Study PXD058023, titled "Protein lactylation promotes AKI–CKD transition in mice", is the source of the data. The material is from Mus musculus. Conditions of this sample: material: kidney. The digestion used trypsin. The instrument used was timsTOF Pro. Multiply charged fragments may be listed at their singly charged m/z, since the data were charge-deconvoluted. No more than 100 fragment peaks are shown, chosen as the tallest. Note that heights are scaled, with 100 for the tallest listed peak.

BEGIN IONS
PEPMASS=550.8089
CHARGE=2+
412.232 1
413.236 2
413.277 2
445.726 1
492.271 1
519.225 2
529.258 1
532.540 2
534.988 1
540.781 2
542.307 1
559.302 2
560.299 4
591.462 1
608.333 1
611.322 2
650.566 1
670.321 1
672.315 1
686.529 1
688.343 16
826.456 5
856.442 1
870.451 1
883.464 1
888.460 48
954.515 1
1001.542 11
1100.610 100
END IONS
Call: VLK[+72.0211]EFHGAK
Confidence in the match: 75%
What each peak is:
412.232  y4
413.277  b3
492.271  y8-H2O++
559.302  y5
688.343  y6
826.456  b6
870.451  y7-H2O
883.464  b7
888.460  y7
954.515  b8
1001.542  y8
1100.610  parent